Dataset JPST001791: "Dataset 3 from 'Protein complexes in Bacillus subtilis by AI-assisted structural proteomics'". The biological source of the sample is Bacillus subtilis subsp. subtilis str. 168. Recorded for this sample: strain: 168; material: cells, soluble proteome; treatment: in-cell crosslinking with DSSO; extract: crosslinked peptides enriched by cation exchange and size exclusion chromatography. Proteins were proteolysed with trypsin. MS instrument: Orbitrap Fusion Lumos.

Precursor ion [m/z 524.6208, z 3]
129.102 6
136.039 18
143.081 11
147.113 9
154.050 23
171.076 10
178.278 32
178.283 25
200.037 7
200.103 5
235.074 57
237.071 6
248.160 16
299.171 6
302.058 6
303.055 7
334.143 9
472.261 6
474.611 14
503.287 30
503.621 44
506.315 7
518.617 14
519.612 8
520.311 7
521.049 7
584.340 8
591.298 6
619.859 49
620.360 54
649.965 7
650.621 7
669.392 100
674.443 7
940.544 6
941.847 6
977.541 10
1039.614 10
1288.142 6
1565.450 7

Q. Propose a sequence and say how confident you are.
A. SM[Oxidation]VAQVEHTIVITK (near certain, 99%)

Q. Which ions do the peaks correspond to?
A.
147.113  y1+ +K
248.160  y2+ +T
674.443  y6+
940.544  y8+ +EH
1039.614  y9+ +V
520.311  y9++
584.340  y10++ +Q
619.859  y11++ +A
669.392  y12++ +V
235.074  b2+ +SM[Oxidation]
334.143  b3+ +V
129.102  y1-H2O+
171.076  b2-CH4SO+
503.287  precursor-CH4SO+++
518.617  precursor-H2O+++
200.103  AQ internal
299.171  VAQ internal
503.621  precursor-CH4SO+++ isotope
620.360  y11++ isotope

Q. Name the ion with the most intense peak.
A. m/z 669.392: y12++, the last 12 residues (VAQVEHTIVITK), charge 2+.

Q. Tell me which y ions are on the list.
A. y1, y2, y6, y8, y9, y10, y11 and y12.

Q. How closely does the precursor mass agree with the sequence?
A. A theoretical m/z of 524.6202 puts the error at +1.1 ppm.

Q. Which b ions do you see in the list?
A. b2 and b3.